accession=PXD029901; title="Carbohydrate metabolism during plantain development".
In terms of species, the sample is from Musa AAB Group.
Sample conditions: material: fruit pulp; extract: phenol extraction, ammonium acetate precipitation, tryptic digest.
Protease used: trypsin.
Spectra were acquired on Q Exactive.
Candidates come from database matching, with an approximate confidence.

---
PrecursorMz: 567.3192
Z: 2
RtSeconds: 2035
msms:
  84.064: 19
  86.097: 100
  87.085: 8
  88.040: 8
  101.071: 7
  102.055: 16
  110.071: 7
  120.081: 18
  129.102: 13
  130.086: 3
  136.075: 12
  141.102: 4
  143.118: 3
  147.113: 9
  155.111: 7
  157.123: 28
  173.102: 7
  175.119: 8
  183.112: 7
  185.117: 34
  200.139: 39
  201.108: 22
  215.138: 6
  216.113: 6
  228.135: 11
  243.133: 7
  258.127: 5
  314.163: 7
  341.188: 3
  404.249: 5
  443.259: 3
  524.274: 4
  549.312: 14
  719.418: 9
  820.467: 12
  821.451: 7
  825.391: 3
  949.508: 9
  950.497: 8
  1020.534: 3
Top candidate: LAETGIFNLR
How sure: 0.99
Could also be: -
Modifications: none
Theoretical neutral mass: 1132.6241 Da
Precursor mass error: -0.2 ppm
Cleavages seen: 5 of 9
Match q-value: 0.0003
Peak identities: 86.097 -> imm. L/I, 120.081 -> imm. F, 102.055 -> imm. E, 549.312 -> y4, 820.467 -> y7, 719.418 -> y6, 949.508 -> y8, 175.119 -> y1